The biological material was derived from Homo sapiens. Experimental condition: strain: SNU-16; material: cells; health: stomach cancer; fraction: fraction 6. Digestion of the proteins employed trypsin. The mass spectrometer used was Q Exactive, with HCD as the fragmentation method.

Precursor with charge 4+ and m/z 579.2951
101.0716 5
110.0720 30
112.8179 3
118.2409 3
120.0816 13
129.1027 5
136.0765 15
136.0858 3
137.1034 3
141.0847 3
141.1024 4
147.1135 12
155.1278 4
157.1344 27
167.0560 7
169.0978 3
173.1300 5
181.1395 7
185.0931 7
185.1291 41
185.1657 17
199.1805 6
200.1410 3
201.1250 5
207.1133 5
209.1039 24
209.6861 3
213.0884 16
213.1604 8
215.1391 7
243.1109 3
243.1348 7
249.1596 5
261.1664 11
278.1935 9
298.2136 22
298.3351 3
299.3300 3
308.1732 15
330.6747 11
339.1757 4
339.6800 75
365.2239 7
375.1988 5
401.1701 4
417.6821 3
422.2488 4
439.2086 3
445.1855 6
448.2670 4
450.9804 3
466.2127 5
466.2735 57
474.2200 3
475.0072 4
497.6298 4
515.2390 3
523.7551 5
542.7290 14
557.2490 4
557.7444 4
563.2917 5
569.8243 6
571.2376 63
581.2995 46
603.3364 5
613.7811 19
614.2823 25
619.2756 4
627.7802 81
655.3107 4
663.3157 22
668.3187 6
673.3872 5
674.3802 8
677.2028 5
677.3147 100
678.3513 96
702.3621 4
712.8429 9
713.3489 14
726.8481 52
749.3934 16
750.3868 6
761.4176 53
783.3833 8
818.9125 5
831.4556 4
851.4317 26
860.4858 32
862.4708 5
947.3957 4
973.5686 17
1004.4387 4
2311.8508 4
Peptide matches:
* SGYHQSASEHGLVVIAPDTSPR[+6.0201], 99%
Chemical formula: C93[13C]6H154N30O34
Intensity explained: 65%
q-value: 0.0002
From protein: S-formylglutathione hydrolase (ESD, P10768)
Neutral mass: 2313.151 Da
Order not fixed by the main ion series: S1-H4, Q5-E9
Annotation:
  677.3147 b13 2+
  678.3513 y6
  627.7802 b12 2+
  339.6800 y6 2+
  571.2376 b11 2+
  466.2735 y4
  726.8481 b14 2+
  581.2995 y5
  185.1291 int. IA
  110.0720 Imm-H
  157.1344 int. IA-CO
  185.1657 int. LV-CO
  213.0884 int. PD
  749.3934 y7
  136.0765 Imm-Y
  308.1732 int. HGL
  542.7290 b10 2+
  330.6747 y6-H2O 2+
  261.1664 y2-NH3
  278.1935 y2
  213.1604 int. LV
  783.3833 b15 2+
  185.0931 int. SP
  365.2239 y3
  181.1395 y1
  445.1855 b4
  668.3187 b13-H2O 2+
  862.4708 y8
  101.0716 Imm-Q
  818.9125 b16 2+
  563.2917 y5-H2O
  375.1988 y7 2+
  141.1024 int. AP-CO
  401.1701 int. PDTS
  619.2756 b12-NH3 2+
  448.2670 y4-H2O
  947.3957 b9
  169.0978 int. AP